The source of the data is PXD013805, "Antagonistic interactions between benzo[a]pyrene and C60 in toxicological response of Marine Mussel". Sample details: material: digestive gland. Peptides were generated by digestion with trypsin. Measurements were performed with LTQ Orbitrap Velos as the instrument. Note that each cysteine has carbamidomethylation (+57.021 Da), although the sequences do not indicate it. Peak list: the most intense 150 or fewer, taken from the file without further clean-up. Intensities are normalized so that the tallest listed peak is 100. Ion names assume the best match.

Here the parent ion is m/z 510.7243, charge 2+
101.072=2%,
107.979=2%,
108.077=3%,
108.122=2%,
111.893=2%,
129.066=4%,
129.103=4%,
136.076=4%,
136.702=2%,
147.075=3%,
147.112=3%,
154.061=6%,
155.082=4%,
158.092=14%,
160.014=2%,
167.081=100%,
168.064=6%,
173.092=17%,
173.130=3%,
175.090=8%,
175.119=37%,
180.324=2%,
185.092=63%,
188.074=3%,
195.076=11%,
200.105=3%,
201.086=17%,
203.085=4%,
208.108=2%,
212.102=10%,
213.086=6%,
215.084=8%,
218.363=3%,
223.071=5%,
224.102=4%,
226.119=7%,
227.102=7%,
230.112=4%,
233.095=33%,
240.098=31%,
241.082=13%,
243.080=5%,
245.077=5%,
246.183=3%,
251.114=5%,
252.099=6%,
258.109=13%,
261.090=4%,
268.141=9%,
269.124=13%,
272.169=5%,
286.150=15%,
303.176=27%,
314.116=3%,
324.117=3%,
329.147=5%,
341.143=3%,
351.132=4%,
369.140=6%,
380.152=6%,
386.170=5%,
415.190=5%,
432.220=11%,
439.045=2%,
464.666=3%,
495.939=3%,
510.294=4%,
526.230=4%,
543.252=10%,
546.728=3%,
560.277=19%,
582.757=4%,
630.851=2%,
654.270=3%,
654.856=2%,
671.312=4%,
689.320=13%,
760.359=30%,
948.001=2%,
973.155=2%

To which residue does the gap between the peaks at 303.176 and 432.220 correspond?
Delta = 129.044; match: glutamate (E) (residue mass 129.043).

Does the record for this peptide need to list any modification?
Negative.

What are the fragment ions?
101.072 Imm-Q
158.092 y1-NH3
175.119 y1
233.095 a2
243.080 b2-H2O
261.090 b2
286.150 y2-NH3
303.176 y2
314.116 b3-H2O
329.147 int AEQ
415.190 y3-NH3
432.220 y3
543.252 y4-NH3
560.277 y4
671.312 y5-H2O
689.320 y5
760.359 y6

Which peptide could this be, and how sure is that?
EMAEQEQR
Probability: 0.99